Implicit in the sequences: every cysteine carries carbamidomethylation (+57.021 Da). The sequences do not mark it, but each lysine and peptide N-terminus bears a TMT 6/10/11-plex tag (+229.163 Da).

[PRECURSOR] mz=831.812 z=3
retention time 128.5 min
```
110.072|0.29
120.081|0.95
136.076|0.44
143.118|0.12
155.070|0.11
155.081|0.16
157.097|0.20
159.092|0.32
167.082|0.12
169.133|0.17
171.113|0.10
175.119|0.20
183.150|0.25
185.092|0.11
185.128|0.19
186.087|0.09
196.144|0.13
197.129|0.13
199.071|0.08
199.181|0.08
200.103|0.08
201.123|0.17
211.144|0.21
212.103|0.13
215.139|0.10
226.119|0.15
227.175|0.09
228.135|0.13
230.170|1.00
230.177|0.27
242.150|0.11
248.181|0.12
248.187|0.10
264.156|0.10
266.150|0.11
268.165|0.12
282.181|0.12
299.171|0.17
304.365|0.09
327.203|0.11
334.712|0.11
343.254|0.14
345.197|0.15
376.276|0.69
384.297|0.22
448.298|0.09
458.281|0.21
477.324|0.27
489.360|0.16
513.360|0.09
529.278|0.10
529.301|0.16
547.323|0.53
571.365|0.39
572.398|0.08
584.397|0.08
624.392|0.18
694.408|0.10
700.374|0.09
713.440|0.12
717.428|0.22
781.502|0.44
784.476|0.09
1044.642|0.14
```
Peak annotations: 230.170 -> cleaved tag | 120.081 -> immonium F | 376.276 -> y1 | 781.502 -> b5 | 136.076 -> immonium Y | 571.365 -> b3 | 159.092 -> immonium W | 477.324 -> y2 | 458.281 -> b2 | 624.392 -> y3 | 345.197 -> b1
Interpretation: DLIPIIAALEYNQWFTK (confidence 0.90)
Mods: only the fixed ones; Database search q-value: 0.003; Protein match: F-actin-uncapping protein LRRC16A (CARMIL1, Q5VZK9); Neutral mass: 2492.414 Da

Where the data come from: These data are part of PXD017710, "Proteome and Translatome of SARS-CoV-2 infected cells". The sample is from Homo sapiens. The sample: run type: fraction series; material: cells; fraction: 8. Peptides were generated by digestion with trypsin. Recorded with HCD fragmentation (instrument: Q Exactive HF).